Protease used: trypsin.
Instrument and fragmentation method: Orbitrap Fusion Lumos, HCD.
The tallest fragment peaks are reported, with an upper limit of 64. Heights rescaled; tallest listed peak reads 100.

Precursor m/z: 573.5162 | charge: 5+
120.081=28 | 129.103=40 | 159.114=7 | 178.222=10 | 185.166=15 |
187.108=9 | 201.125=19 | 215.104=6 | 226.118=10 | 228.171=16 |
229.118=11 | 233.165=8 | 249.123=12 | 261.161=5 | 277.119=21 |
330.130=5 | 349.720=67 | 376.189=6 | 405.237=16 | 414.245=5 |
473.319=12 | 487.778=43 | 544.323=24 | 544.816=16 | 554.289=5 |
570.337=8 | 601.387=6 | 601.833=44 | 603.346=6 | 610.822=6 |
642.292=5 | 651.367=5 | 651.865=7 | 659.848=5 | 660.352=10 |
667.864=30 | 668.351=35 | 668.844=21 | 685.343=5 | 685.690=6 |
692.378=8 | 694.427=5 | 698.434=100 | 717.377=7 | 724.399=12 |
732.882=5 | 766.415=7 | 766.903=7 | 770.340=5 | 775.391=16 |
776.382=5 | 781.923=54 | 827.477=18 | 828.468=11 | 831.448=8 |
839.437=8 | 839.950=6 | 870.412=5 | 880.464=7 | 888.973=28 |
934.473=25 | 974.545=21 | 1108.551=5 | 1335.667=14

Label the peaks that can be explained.
y4 473.319
y5 601.387
y6 698.434
y6^2 349.720
y7 827.477
y7^2 414.245
y8 974.545
y8^2 487.778
y9^2 544.323
y10^2 601.833
y11^2 651.367
b2 228.171
b6 694.427
b10^2 603.346
b11^2 667.864
b13^2 781.923
b14^2 831.448
b15^2 888.973
y1-H2O 129.103
y7-H2O^2 405.237
b15-NH3^2 880.464
int. DV-CO 187.108
int. ID-CO 201.125
int. DV 215.104
int. PQ 226.118
int. ID 229.118
int. IF-CO 233.165
int. FE-CO 249.123
int. IF 261.161
int. FE 277.119
int. DVD 330.130
int. DIF 376.189
imm(F) 120.081
y11^2 M+1 651.865

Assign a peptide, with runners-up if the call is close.
VKPQQLVQHFEIDVDIFEPQGIRK, probability 0.99

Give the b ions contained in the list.
b2, b6, b10, b11, b13, b14 and b15.

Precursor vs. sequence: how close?
By calculation the m/z is 573.5151, which means an error of +1.9 ppm.

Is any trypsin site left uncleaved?
n = 1; after R23.

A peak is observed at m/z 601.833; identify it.
The peak at m/z 601.833 comes from y10^2, that is, the last 10 residues (DIFEPQGIRK), charge 2+.